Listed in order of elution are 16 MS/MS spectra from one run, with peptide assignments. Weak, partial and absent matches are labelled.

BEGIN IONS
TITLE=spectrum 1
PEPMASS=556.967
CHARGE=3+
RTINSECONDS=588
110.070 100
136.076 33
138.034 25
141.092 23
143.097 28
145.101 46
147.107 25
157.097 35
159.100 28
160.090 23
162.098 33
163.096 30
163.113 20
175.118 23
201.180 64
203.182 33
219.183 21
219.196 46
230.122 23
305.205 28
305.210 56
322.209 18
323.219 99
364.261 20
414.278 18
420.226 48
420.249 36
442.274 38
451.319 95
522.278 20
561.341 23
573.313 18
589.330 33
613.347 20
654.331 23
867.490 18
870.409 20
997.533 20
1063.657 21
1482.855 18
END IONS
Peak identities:
- 110.070: H immonium
- 175.118: y1
- 305.210: cleaved tag
- 414.278: a1
- 442.274: b1
- 561.341: a2
- 589.330: b2
- 654.331: y6
- 870.409: y8
- 997.533: b6-H2O
Peptide matches:
- [iTRAQ8plex]-HFPLSEAAEAHR	65%
Precursor neutral mass: 1667.879 Da

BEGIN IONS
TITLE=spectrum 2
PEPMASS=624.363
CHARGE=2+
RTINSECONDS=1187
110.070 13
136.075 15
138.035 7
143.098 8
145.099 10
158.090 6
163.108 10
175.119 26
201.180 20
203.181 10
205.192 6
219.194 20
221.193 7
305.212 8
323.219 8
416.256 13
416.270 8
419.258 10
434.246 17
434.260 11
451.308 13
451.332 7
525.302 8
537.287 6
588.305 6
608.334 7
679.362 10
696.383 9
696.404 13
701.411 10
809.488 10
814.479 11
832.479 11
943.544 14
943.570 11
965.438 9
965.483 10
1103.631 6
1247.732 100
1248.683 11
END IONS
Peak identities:
- 158.090: y1-NH3
- 175.119: y1
- 305.212: cleaved tag
- 416.256: y3
- 434.260: b1
- 588.305: y5
- 814.479: y7
- 832.479: b5
- 1247.732: prec
Peptide matches:
- [iTRAQ8plex]-EILGDLQR	45%
Precursor neutral mass: 1246.711 Da

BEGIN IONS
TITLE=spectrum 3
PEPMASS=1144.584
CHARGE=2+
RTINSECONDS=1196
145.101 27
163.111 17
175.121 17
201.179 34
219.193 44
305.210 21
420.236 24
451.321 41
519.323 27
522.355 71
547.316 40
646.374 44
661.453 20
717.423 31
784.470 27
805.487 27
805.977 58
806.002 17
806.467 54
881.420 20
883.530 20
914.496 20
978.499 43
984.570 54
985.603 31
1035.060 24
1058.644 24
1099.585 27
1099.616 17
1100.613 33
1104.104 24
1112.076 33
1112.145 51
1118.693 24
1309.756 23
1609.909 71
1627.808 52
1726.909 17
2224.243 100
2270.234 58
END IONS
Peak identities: -
Peptide matches: unassigned
Precursor neutral mass: 2287.153 Da

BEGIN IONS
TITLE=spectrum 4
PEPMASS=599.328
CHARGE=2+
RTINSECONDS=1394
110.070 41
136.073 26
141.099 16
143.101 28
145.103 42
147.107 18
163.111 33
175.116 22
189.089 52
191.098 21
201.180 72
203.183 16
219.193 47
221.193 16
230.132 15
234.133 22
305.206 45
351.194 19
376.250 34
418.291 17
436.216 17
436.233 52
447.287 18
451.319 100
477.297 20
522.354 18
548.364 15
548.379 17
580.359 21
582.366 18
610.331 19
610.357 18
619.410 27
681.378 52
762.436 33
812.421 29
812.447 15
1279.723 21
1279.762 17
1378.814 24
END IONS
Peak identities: -
Peptide matches: no confident match
Precursor neutral mass: 1196.641 Da

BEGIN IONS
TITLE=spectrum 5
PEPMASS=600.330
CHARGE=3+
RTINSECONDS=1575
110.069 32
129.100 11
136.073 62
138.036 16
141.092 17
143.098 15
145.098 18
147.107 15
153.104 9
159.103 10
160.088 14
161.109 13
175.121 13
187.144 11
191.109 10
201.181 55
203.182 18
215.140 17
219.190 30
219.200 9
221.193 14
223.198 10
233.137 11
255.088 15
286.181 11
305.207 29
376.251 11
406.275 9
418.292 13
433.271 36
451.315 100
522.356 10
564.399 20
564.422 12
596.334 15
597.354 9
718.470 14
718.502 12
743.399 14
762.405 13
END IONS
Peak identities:
- 136.073: Y immonium
- 433.271: b1
- 451.315: y1
- 564.399: y2
- 596.334: b2
- 743.399: b3
Peptide matches:
- [iTRAQ8plex]-QYFYDDVIK[iTRAQ8plex]	75%
Precursor neutral mass: 1797.968 Da

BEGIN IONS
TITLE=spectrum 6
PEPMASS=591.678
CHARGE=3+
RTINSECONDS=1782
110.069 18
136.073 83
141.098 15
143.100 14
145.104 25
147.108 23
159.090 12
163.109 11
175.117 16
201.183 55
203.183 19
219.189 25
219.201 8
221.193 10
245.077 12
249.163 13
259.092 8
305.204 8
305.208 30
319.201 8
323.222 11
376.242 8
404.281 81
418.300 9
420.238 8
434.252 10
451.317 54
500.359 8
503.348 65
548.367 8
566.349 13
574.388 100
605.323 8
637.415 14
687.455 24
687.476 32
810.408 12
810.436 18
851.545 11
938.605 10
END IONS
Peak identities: -
Peptide matches: unassigned
Precursor neutral mass: 1772.012 Da

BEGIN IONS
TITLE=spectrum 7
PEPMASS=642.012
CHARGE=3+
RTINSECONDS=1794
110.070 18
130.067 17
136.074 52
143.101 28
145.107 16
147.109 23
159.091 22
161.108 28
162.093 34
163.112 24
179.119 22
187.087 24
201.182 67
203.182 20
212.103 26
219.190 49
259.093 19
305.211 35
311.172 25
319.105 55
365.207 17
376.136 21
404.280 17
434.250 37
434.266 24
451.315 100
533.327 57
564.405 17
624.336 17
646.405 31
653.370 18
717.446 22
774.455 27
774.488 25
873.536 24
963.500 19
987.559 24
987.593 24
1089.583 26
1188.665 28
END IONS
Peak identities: -
Peptide matches: none found
Precursor neutral mass: 1923.014 Da

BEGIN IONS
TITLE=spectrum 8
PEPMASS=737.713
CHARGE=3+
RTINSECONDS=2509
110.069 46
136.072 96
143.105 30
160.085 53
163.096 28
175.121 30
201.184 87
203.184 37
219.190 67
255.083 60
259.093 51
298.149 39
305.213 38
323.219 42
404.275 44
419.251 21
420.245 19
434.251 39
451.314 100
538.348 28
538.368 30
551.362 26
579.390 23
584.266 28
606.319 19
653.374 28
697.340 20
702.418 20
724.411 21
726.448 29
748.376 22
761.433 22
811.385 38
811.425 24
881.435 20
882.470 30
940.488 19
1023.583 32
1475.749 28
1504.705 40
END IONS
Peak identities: -
Peptide matches: none found
Precursor neutral mass: 2210.117 Da

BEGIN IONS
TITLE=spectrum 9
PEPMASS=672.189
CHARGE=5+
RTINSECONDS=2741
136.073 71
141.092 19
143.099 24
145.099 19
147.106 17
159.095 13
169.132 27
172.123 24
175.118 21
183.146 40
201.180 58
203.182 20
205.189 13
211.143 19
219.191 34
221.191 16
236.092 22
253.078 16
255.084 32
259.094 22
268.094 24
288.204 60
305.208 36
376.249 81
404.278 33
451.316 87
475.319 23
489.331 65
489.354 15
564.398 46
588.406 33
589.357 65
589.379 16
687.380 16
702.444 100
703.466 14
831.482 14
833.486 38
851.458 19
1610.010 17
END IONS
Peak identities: -
Peptide matches: unknown
Precursor neutral mass: 3355.909 Da

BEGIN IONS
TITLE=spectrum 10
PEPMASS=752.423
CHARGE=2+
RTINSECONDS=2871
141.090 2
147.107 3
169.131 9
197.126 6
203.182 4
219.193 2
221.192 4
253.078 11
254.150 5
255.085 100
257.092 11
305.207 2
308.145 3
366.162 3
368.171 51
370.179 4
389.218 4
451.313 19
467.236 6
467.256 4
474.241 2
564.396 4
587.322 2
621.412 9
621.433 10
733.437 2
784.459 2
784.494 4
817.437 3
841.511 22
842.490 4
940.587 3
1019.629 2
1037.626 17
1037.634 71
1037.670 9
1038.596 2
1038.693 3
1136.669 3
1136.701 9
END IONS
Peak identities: -
Peptide matches: not identified
Precursor neutral mass: 1502.831 Da

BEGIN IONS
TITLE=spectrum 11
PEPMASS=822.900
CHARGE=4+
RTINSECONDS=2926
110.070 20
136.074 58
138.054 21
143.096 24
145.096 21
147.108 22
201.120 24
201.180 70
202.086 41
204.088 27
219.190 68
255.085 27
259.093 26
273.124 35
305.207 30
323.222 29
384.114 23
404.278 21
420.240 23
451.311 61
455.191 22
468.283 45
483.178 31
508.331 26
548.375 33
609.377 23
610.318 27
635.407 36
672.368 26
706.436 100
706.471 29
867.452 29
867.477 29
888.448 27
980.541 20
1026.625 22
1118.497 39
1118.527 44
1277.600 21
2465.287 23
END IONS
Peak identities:
- 136.074: Y immonium
- 451.311: y1
- 468.283: b1
- 508.331: y2
- 609.377: y3
- 672.368: b3
- 706.436: y4
- 888.448: b5
- 1118.497: b7
Peptide matches:
- [iTRAQ8plex]-YGFSEDDITVLIDTDDSYTQPTGK[iTRAQ8plex]	90%
Precursor neutral mass: 3287.571 Da

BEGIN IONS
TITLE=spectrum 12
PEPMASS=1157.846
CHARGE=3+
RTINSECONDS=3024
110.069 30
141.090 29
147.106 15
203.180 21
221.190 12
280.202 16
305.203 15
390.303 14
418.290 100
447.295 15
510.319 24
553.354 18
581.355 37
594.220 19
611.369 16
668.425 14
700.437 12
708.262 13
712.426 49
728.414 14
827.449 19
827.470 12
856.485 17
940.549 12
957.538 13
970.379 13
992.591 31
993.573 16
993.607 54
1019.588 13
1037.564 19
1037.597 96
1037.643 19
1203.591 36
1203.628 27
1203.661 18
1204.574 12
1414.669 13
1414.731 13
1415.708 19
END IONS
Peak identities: -
Peptide matches: none found
Precursor neutral mass: 3470.516 Da

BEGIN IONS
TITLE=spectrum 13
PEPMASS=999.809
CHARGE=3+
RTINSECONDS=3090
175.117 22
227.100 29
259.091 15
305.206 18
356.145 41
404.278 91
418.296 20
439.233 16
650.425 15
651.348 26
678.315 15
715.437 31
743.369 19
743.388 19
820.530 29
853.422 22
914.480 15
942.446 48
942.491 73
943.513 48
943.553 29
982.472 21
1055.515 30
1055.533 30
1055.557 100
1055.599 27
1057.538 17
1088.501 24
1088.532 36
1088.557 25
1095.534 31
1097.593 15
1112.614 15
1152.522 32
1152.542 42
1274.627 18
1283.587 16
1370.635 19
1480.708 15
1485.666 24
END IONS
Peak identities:
- 175.117: y1
- 404.278: b1
- 678.315: y6
- 715.437: b4
- 942.446: y18-NH3^2
- 943.513: b6
- 1097.593: b8
- 1152.522: y10
- 1485.666: y13
Peptide matches:
- [iTRAQ8plex]-VPDVPMPGVAGGMFSVPYDVAGM[Oxidation]PMR	50%
- [iTRAQ8plex]-VPDVPMPGVAGGMFSVPYDVAGMPM[Oxidation]R	40%
The fragments leave the site open.
Precursor neutral mass: 2996.405 Da

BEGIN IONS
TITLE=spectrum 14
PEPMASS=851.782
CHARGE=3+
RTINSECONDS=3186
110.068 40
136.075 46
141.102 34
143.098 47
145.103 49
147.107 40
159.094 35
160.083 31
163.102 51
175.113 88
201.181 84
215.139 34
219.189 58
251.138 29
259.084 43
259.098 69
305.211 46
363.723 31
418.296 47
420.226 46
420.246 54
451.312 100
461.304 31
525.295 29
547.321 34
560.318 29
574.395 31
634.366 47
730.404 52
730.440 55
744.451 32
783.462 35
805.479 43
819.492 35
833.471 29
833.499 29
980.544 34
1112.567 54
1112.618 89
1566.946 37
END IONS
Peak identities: -
Peptide matches: unidentified
Precursor neutral mass: 2552.324 Da

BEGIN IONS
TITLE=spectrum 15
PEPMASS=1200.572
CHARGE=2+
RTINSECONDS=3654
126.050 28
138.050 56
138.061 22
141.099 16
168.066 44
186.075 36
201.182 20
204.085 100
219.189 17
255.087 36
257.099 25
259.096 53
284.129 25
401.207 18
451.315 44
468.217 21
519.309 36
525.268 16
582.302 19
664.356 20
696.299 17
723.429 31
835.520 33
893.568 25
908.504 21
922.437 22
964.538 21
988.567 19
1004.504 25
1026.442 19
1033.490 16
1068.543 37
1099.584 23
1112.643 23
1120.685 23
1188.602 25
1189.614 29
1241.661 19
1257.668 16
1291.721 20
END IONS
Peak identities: -
Peptide matches: unassigned
Precursor neutral mass: 2399.129 Da

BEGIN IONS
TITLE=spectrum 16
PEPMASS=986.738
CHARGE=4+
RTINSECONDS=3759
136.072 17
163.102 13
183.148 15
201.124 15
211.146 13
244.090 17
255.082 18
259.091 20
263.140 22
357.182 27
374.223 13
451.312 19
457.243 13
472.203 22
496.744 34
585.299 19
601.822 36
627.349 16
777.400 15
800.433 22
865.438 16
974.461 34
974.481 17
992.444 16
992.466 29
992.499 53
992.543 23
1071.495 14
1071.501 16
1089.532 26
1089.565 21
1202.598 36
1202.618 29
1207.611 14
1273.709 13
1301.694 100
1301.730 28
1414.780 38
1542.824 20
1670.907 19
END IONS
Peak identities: -
Peptide matches: no peptide assigned
Precursor neutral mass: 3942.923 Da

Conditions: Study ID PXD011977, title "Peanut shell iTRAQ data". The biological source of the sample is Arachis hypogaea. Conditions of this sample: run type: fraction series; material: shell; extract: high-pH reversed-phase peptide fraction; itraq channels: mixed treatment conditions. The digestion used trypsin. The mass spectrometer was TripleTOF 5600.